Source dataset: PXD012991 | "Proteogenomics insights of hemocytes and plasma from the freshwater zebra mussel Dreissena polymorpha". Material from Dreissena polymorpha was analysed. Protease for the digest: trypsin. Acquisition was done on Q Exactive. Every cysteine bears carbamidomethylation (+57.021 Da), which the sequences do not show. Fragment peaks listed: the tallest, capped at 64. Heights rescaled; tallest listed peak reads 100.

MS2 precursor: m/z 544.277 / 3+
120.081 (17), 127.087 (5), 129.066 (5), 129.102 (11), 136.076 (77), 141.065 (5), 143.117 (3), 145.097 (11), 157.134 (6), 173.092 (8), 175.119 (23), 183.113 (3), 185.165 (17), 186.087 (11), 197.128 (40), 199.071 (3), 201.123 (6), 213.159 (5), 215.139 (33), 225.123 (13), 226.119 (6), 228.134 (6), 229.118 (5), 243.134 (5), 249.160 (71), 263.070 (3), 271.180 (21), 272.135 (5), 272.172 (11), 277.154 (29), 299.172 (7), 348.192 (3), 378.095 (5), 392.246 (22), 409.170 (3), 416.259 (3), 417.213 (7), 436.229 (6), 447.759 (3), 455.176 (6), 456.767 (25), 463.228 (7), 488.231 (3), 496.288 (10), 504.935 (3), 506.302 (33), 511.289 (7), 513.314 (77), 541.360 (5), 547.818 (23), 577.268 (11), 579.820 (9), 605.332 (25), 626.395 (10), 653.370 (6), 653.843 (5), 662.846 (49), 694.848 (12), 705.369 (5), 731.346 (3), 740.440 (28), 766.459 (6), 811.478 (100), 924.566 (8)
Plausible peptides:
1. ELDDM[Oxidation]VELELRPR, probability 99%
Formula: C68H115N19O25S
Intensity explained: 32%
Cleavages seen: 8 of 12
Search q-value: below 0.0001
Protein: Dolichyl-diphosphooligosaccharide--protein glycosyltransferase subunit 1 (DPMN_005286, A0A9D4MRV9)
Measured neutral mass: 1629.809 Da
Fragment matches: 175.119 = y1 | 215.139 = a2 | 225.123 = b2-H2O | 243.134 = b2 | 271.180 = y4^2+ | 272.172 = y2 | 378.095 = internal DDM[Oxidation] | 392.246 = y6^2+ | 447.759 = y7-H2O^2+ | 455.176 = b4-H2O | 456.767 = y7^2+ | 496.288 = internal ELRP | 506.302 = y8^2+ | 541.360 = y4 | 547.818 = y9-CH4SO^2+ | 579.820 = y9^2+ | 653.370 = y5-NH3 | 662.846 = y11-CH4SO^2+ | 694.848 = y11^2+ | 766.459 = y6-NH3
Likely interfering peptide: YLANIPQIR (2+), giving 277.154 = b2 | 348.192 = b3 | 416.259 = y3 | 513.314 = y4 | 626.395 = y5 | 740.440 = y6 | 811.478 = y7 | 924.566 = y8